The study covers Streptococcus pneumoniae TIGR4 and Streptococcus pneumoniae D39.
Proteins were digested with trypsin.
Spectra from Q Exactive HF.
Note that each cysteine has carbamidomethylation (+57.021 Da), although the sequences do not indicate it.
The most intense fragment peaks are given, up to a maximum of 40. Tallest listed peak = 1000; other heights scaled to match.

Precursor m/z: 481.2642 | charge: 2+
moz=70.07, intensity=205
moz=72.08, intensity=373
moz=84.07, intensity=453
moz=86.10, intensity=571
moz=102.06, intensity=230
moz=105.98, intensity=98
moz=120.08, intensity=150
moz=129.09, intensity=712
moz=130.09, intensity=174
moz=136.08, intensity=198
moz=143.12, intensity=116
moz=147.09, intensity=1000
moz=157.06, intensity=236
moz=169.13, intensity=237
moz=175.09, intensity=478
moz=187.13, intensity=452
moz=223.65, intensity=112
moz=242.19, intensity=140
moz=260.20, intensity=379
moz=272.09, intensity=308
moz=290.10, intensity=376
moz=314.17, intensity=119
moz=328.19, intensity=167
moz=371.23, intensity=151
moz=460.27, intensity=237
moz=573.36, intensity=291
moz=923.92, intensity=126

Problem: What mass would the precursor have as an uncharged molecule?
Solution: First m/z − 1.00728, then × 2: 960.514 Da.

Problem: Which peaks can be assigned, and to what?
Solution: 260.20 y2, 460.27 y4, 573.36 y5, 290.10 b3, 130.09 y1-NH3, 371.23 y3-H2O, 157.06 b2-H2O, 272.09 b3-H2O, 314.17 internal IAE, 328.19 internal DVI, 72.08 imm(V), 86.10 imm(L/I), 102.06 imm(E)

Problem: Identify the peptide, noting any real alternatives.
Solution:
1. SSDVIAELK (prob. 0.99)

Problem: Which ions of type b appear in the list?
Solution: b3.

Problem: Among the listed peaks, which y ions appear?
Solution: y2, y4 and y5.

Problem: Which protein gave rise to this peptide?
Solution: Serine/threonine-protein kinase StkP (stkP, Q04J43, Streptococcus pneumoniae), residues 448 to 456.

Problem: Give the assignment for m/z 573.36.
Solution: m/z 573.36 is y5: the last 5 residues (IAELK), charge 1+.